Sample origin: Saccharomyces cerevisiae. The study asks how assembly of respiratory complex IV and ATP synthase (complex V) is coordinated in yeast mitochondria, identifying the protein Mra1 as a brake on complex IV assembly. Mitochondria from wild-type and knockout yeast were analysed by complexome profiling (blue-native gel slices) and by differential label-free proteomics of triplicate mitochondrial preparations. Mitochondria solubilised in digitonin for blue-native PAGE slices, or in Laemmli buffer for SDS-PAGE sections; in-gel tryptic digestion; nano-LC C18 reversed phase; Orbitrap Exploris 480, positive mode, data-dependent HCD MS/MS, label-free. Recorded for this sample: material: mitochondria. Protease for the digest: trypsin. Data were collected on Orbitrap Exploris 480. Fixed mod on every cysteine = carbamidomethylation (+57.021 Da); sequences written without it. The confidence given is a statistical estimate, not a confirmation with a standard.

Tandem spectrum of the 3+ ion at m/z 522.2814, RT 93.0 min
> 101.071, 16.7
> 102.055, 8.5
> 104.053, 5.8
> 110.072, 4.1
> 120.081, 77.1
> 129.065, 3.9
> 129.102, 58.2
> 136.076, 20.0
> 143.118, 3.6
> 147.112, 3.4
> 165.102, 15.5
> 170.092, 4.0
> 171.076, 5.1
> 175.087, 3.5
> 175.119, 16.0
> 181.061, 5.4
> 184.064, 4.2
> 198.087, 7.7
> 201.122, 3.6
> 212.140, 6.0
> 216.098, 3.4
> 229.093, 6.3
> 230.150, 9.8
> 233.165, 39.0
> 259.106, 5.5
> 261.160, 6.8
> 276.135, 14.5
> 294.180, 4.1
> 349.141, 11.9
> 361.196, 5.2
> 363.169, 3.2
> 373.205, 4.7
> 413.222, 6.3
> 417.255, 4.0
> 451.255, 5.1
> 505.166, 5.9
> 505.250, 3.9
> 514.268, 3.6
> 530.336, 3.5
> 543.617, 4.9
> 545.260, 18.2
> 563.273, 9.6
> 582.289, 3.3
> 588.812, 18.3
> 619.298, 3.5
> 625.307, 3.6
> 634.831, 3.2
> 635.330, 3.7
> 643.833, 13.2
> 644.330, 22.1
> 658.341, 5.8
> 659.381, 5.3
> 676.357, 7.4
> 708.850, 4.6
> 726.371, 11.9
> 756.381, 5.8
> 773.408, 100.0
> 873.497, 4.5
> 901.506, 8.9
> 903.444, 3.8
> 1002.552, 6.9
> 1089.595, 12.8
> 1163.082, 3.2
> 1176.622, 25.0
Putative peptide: IFQSSTKPLW(ox)WR
Confidence in the match: 0.70
Precursor neutral mass: 1563.822 Da
Fragment annotation: 175.119: y1 +R, 361.196: y2 +W, 676.357: y4 +LW(ox), 773.408: y5 +P, 901.506: y6 +K, 451.255: y6(2+), 1089.595: y8 +ST, 1176.622: y9 +S, 588.812: y9(2+), 726.371: y11(2+) +FQ, 261.160: b2 +IF, 563.273: b5 +QSS, 1002.552: b9, 545.260: y3-18, 658.341: y4-18, 756.381: y5-17, 643.833: y10-18(2+), 644.330: y10-17(2+), 233.165: a2, 198.087: int. QS-18, 212.140: int. TK-18, 216.098: int. QS, 230.150: int. TK, 276.135: int. FQ, 101.071: imm(Q), 120.081: imm(F)